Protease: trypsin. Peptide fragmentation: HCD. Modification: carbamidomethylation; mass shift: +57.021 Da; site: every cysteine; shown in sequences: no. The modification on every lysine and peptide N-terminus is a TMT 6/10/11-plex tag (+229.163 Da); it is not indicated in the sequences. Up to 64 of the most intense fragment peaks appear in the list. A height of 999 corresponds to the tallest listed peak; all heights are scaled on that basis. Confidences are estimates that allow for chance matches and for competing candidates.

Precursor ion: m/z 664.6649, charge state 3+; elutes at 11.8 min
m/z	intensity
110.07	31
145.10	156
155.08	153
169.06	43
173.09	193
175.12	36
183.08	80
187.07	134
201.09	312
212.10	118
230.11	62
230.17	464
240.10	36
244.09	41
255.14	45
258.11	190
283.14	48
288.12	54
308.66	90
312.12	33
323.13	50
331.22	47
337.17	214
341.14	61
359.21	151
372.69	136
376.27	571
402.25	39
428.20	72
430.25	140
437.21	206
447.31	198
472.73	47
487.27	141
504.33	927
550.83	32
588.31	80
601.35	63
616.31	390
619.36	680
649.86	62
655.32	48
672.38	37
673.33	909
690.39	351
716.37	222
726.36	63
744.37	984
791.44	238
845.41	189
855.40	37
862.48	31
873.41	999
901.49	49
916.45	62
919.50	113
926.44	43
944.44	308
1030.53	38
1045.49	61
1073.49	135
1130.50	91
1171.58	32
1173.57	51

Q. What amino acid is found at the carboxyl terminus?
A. Lysine, i.e. K.

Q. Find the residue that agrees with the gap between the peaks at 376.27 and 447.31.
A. Subtraction gives 71.04, which matches the residue mass of alanine (A) (71.04).

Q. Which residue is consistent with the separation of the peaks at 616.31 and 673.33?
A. The spacing of 57.02 matches glycine (G), whose residue mass is 57.02.

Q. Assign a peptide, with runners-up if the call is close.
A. EAGEGAEAEGATADGAK
Reliability: 99%
Close rivals: -

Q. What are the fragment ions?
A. 145.10 [internal AT-CO], 155.08 [internal AT-H2O], 169.06 [internal GE-H2O], 173.09 [internal AT], 183.08 [internal AE-H2O], 187.07 [internal GE], 201.09 [internal AE], 212.10 [internal GAT-H2O], 230.11 [internal GAT], 230.17 [tag ion], 240.10 [internal AGE-H2O], 244.09 [internal GEG], 258.11 [internal AGE], 288.12 [internal TAD], 331.22 [a1], 359.21 [b1], 376.27 [y1], 402.25 [a2], 430.25 [b2], 447.31 [y2], 487.27 [b3], 504.33 [y3], 588.31 [a4], 601.35 [y4-H2O], 616.31 [b4], 619.36 [y4], 655.32 [b5-H2O], 672.38 [y5-H2O], 673.33 [b5], 690.39 [y5], 716.37 [a6], 726.36 [b6-H2O], 744.37 [b6], 791.44 [y6], 845.41 [a7], 855.40 [b7-H2O], 862.48 [y7], 873.41 [b7], 901.49 [y8-H2O], 916.45 [a8], 919.50 [y8], 926.44 [b8-H2O], 944.44 [b8], 1030.53 [y9-H2O], 1045.49 [a9], 1073.49 [b9], 1130.50 [b10]

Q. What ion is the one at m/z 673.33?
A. m/z 673.33 is due to b5, that is, the first 5 residues (EAGEG), charge 1+.

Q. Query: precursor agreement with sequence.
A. Calculation gives m/z 664.6689, hence an error of -6.0 ppm.

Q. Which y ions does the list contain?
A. y1, y2, y3, y4, y5, y6, y7 and y8.

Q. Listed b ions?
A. b1, b2, b3, b4, b5, b6, b7, b8, b9 and b10.